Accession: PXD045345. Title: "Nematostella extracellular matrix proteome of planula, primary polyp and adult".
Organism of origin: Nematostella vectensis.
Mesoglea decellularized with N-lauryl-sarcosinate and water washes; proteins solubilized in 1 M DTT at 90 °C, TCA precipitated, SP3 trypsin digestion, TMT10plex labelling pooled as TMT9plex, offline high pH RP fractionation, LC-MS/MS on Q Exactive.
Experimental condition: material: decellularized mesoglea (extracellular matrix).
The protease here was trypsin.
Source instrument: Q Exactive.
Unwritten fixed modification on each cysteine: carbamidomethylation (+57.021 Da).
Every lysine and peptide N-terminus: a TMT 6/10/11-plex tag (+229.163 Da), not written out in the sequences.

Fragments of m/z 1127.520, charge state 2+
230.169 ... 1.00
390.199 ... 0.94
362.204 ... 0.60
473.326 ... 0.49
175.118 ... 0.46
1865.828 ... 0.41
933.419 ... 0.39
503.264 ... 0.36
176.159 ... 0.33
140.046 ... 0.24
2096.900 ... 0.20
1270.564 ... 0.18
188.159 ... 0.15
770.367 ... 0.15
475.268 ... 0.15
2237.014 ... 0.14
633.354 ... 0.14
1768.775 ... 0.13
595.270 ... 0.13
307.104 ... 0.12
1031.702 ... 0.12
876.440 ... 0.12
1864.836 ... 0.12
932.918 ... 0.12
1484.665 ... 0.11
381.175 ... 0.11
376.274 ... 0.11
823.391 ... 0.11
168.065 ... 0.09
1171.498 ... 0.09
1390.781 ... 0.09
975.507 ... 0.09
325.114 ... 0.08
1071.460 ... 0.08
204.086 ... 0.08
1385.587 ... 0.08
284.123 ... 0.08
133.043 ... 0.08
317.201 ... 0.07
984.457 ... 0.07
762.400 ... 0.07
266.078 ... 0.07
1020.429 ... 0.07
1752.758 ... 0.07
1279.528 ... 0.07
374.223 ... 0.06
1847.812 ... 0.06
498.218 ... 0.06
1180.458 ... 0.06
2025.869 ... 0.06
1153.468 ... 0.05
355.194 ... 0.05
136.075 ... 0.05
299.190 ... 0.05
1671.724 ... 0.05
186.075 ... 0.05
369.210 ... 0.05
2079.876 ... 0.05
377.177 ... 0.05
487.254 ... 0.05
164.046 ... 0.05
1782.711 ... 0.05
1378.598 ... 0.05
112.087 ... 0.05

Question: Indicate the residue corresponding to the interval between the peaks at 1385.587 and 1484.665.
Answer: The gap equals 99.078 and corresponds to valine (V), which has a residue mass of 99.068.

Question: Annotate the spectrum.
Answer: 175.118 y1 +R | 377.177 y3 +SD | 823.391 y7 | 1171.498 y10 +TSC | 1270.564 y11 +V | 1385.587 y12 +D | 1484.665 y13 +V | 1864.836 y17 | 932.918 y17^2+ | 390.199 b1 +C | 487.254 b2 +P | 770.367 b5 +PAD | 984.457 b7 +VD | 1847.812 y17-NH3 | 362.204 a1 | 284.123 internal-PAD | 381.175 internal-PPAD | 498.218 internal-PADVD | 595.270 internal-PPADVD | 112.087 immonium R-NH3 | 133.043 immonium C(cam) | 136.075 immonium Y | 230.169 cleaved tag

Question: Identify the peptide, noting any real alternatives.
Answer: CPPADVDVTSCPYSVSDR (very high)

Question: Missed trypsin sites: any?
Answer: None were missed.

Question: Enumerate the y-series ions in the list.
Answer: y1, y3, y7, y10, y11, y12, y13 and y17.

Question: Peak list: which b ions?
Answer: b1, b2, b5 and b7.